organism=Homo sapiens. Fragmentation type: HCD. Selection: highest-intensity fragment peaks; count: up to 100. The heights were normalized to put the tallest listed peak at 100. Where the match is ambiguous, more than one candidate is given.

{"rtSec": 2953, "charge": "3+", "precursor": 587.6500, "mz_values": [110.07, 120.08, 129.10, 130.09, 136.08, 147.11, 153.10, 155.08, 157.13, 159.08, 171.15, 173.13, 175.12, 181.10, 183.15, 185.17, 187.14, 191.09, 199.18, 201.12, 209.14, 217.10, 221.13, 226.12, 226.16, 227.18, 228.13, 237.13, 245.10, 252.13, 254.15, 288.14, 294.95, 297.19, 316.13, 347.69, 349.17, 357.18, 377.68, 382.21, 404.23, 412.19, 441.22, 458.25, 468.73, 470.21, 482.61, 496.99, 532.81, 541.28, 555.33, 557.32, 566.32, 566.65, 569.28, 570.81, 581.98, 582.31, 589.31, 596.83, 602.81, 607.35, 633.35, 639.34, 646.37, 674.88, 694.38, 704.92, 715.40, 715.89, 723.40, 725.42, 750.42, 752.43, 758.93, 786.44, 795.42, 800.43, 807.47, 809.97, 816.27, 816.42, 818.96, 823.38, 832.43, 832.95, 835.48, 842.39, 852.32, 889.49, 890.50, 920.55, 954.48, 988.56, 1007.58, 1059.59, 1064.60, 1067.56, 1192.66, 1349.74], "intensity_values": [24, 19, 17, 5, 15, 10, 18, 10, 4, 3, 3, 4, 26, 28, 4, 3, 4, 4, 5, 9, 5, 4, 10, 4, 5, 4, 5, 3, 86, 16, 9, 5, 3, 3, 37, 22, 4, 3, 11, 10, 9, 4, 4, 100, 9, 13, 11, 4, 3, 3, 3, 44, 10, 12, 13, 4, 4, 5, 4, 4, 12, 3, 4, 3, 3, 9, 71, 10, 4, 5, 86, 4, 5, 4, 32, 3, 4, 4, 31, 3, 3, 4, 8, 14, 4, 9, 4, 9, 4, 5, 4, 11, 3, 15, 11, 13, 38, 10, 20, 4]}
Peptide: PM(ox)APGVQGSLLHVPWR (prob. 0.99)
Modified residues: oxidation on M2
Formula: C80H125N23O20S
Calculated monoisotopic mass: 1759.9192 Da
Matched intensity: 75%
Cleavages seen: 14 of 15
Source protein: Chromosome transmission fidelity protein 18 homolog (CHTF18, Q8WVB6)
Protein positions: 196-211
Neutral mass: 1759.928 Da
Residues the ladder does not order: P14-W15
Matched peaks: [(110.07, "immonium H"), (155.08, "int. PG"), (173.13, "int. SL-CO"), (175.12, "y1+"), (181.10, "b2-CH4SO+"), (199.18, "int. LL-CO"), (201.12, "int. SL"), (209.14, "int. HV-CO"), (217.10, "a2+"), (226.12, "int. APG"), (227.18, "int. LL"), (228.13, "int. VQ"), (237.13, "int. HV"), (245.10, "b2+"), (252.13, "b3-CH4SO+"), (254.15, "int. PGV"), (288.14, "a3+"), (316.13, "b3+"), (347.69, "y5++"), (382.21, "int. PGVQ"), (404.23, "y6++"), (441.22, "y3-NH3+"), (458.25, "y3+"), (470.21, "b5+"), (482.61, "y13+++"), (532.81, "y9++"), (541.28, "a6+"), (557.32, "y4+"), (566.32, "p-CH4SO+++"), (566.65, "p-CH4SO+++ M+1"), (569.28, "b6+"), (581.98, "p-NH3+++"), (582.31, "p-NH3+++ M+1"), (596.83, "y10++"), (602.81, "b12++"), (646.37, "y11++"), (674.88, "y12++"), (694.38, "y5+"), (723.40, "y13++"), (750.42, "y14-NH3++"), (758.93, "y14++"), (807.47, "y6+"), (823.38, "b9-H2O+"), (832.43, "y15++"), (920.55, "y7+"), (954.48, "b10+"), (1007.58, "y8+"), (1064.60, "y9+"), (1067.56, "b11+"), (1192.66, "y10+")]